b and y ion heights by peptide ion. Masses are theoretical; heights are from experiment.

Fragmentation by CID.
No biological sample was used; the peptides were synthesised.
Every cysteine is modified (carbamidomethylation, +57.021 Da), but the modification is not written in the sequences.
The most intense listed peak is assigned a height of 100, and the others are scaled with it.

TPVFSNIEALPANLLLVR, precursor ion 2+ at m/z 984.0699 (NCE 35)
387.271 : 2 (y3)
445.245 : 2 (b4)
500.355 : 3 (y4)
532.277 : 1 (b5)
613.440 : 2 (y5)
646.320 : 3 (b6)
727.482 : 3 (y6)
759.404 : 11 (b7)
798.520 : 1 (y7)
835.485 : 5 (y15++)
885.020 : 1 (y16++)
888.446 : 7 (b8)
895.572 : 100 (y8)
933.546 : 6 (y17++)
959.483 : 5 (b9)
1008.656 : 23 (y9)
1072.567 : 21 (b10)
1079.693 : 23 (y10)
1208.736 : 48 (y11)
1321.820 : 13 (y12)
1354.700 : 1 (b13)
1435.863 : 11 (y13)
1522.895 : 9 (y14)
1580.868 : 1 (b15)
1669.964 : 5 (y15)
1693.952 : 1 (b16)
1793.021 : 2 (b17)

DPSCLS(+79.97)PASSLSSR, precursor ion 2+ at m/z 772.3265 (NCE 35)
262.151 : 5 (y2)
300.119 : 5 (b3)
349.183 : 22 (y3)
460.150 : 13 (b4)
462.267 : 12 (y4)
486.213 : 1 (y9++)
542.755 : 1 (y10++)
549.299 : 40 (y5)
573.234 : 40 (b5)
622.771 : 11 (y11++)
636.331 : 35 (y6)
666.287 : 34 (y12++)
707.368 : 12 (y7)
714.813 : 46 (y13++)
740.232 : 25 (b6)
804.421 : 100 (y8)
837.285 : 1 (b7)
908.322 : 8 (b8)
971.419 : 48 (y9)
995.354 : 3 (b9)
1082.386 : 2 (b10)
1084.503 : 26 (y10)
1195.470 : 5 (b11)
1244.534 : 5 (y11)
1282.502 : 2 (b12)
1331.566 : 5 (y12)

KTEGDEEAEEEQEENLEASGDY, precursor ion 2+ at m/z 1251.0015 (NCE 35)
441.162 : 15 (y4)
512.199 : 32 (y5)
531.241 : 14 (b5)
624.249 : 2 (b11++)
641.241 : 29 (y6)
660.284 : 11 (b6)
688.278 : 4 (b12++)
754.325 : 15 (y7)
789.326 : 34 (b7)
817.321 : 3 (b14++)
860.363 : 51 (b8)
868.368 : 27 (y8)
874.342 : 5 (b15++)
930.885 : 25 (b16++)
989.406 : 100 (b9)
995.406 : 30 (b17++)
997.411 : 28 (y9)
1030.924 : 47 (b18++)
1074.440 : 48 (b19++)
1102.951 : 12 (b20++)
1118.448 : 94 (b10)
1126.453 : 32 (y10)
1160.465 : 100 (b21++)
1254.512 : 1 (y11)
1375.550 : 84 (b12)
1383.555 : 40 (y12)
1504.592 : 70 (b13)
1512.597 : 40 (y13)
1633.635 : 78 (b14)
1641.640 : 22 (y14)
1712.677 : 23 (y15)
1747.678 : 36 (b15)
1841.720 : 8 (y16)
1860.762 : 90 (b16)
1970.762 : 8 (y17)
1989.804 : 95 (b17)

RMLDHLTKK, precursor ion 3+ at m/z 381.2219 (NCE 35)
147.113 : 17 (y1)
313.703 : 47 (y5++)
327.163 : 67 (b5++)
371.216 : 3 (y6++)
383.705 : 3 (b6++)
401.233 : 7 (b3)
434.229 : 27 (b7++)
489.340 : 63 (y4)
498.276 : 100 (b8++)
516.260 : 60 (b4)
653.319 : 17 (b5)
766.403 : 7 (b6)
867.451 : 7 (b7)

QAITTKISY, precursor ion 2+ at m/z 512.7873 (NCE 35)
182.081 : 36 (y1)
200.103 : 14 (b2)
269.113 : 63 (y2)
313.187 : 29 (b3)
356.697 : 9 (y6++)
382.197 : 14 (y3)
413.239 : 41 (y7++)
414.235 : 7 (b4)
422.250 : 19 (b8++)
611.340 : 59 (y5)
643.377 : 5 (b6)
712.388 : 100 (y6)
756.461 : 18 (b7)
825.472 : 41 (y7)
843.493 : 38 (b8)
896.509 : 2 (y8)

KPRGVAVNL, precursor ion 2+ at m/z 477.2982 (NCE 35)
226.155 : 4 (b2)
246.145 : 23 (y2)
305.195 : 2 (b6++)
345.213 : 5 (y3)
354.729 : 27 (b7++)
364.724 : 2 (y7++)
382.256 : 4 (b3)
411.751 : 100 (b8++)
416.250 : 2 (y4)
538.346 : 9 (b5)
609.383 : 14 (b6)
708.452 : 70 (b7)
728.441 : 6 (y7)
822.494 : 6 (b8)
825.494 : 18 (y8)

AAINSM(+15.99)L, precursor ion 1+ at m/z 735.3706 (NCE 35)
256.166 : 6 (b3)
279.137 : 17 (y2)
366.169 : 38 (y3)
370.208 : 5 (b4)
457.241 : 22 (b5)
480.212 : 70 (y4)
593.296 : 67 (y5)
604.276 : 100 (b6)
664.333 : 5 (y6)

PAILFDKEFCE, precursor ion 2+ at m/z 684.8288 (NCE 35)
282.181 : 37 (b3)
308.091 : 24 (y2)
395.265 : 24 (b4)
414.166 : 1 (y6++)
455.159 : 8 (y3)
457.753 : 1 (b8++)
531.287 : 3 (b9++)
542.334 : 35 (b5)
544.242 : 2 (y8++)
584.202 : 4 (y4)
600.784 : 3 (y9++)
611.302 : 24 (b10++)
636.302 : 3 (y10++)
657.361 : 32 (b6)
712.297 : 19 (y5)
785.456 : 8 (b7)
827.324 : 59 (y6)
914.498 : 17 (b8)
974.392 : 100 (y7)
1061.567 : 44 (b9)
1087.476 : 53 (y8)
1200.561 : 27 (y9)
1221.597 : 10 (b10)
1271.598 : 5 (y10)

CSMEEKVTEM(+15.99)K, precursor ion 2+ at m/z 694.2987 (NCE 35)
248.070 : 11 (b2)
294.148 : 56 (y2)
379.110 : 33 (b3)
508.153 : 33 (b4)
524.238 : 89 (y4)
570.767 : 56 (y9++)
614.283 : 33 (y10++)
621.246 : 22 (b10++)
623.307 : 56 (y5)
637.196 : 44 (b5)
751.402 : 67 (y6)
765.291 : 22 (b6)
864.359 : 78 (b7)
880.444 : 67 (y7)
965.407 : 33 (b8)
1009.487 : 44 (y8)
1094.449 : 100 (b9)
1140.527 : 33 (y9)
1241.485 : 22 (b10)

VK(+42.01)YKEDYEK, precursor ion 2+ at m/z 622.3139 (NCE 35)
270.181 : 26 (b2)
276.155 : 4 (y2)
403.208 : 2 (b6++)
433.245 : 11 (b3)
439.219 : 43 (y3)
487.727 : 2 (y7++)
549.261 : 2 (b8++)
554.246 : 13 (y4)
561.340 : 2 (b4)
572.780 : 54 (y8++)
683.288 : 16 (y5)
690.382 : 8 (b5)
805.409 : 51 (b6)
811.383 : 24 (y6)
968.472 : 10 (b7)
974.447 : 100 (y7)
1097.515 : 22 (b8)
1144.552 : 2 (y8)

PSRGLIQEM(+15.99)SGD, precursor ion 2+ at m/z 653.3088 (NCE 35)
278.098 : 11 (y3)
341.193 : 9 (b3)
398.215 : 5 (b4)
425.134 : 16 (y4)
441.246 : 5 (b8++)
511.299 : 25 (b5)
514.763 : 39 (b9++)
554.176 : 11 (y5)
558.279 : 20 (b10++)
586.790 : 20 (b11++)
604.782 : 7 (y11++)
624.383 : 100 (b6)
682.235 : 25 (y6)
752.441 : 55 (b7)
795.319 : 9 (y7)
881.484 : 36 (b8)
965.424 : 5 (y9)
1028.519 : 30 (b9)
1121.526 : 5 (y10)